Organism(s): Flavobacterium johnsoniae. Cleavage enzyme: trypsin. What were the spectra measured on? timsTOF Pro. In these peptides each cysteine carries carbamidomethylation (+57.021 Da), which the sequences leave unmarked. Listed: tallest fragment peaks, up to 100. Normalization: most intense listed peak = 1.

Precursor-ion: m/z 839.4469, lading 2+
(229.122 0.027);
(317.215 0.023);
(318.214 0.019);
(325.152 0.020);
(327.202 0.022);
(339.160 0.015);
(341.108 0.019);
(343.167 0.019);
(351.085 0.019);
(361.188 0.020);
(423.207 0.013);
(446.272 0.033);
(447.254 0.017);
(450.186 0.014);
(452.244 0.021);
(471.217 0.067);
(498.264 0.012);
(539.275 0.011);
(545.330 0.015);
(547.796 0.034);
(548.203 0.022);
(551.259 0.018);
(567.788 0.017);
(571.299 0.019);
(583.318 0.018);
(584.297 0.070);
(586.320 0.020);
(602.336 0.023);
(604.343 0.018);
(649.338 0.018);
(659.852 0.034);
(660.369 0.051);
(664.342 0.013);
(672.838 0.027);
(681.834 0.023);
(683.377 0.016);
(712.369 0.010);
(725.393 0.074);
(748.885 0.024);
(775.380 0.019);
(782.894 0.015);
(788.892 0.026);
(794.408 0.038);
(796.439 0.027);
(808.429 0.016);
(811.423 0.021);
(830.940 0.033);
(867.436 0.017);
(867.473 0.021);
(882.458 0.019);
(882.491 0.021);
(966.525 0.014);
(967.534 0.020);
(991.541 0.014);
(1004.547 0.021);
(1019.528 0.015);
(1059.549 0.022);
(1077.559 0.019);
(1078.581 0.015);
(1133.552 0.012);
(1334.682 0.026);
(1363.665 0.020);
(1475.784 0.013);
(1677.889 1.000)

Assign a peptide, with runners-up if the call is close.
LDNQIQVAHNVEIGK (prob. 0.99)

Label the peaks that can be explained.
1677.89: prec; 725.39: y13(2+); 584.30: b5; 471.22: b4; 794.41: b7-NH3; 547.80: y10(2+); 659.85: y12-NH3(2+); 830.94: prec-NH3(2+); 796.44: y7; 229.12: b2; 672.84: b12-NH3(2+); 317.22: y3; 811.42: b7; 867.47: y8; 325.15: b3-H2O; 343.17: b3; 882.46: b8; 1077.56: y10-NH3; 604.34: y11(2+); 782.89: y14(2+); 545.33: y5; 1019.53: b9; 966.53: y9; 1133.55: b10; 712.37: b6

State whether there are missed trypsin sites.
Missed cleavages: none.

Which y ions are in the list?
y3, y5, y7, y8, y9, y10, y11, y13 and y14.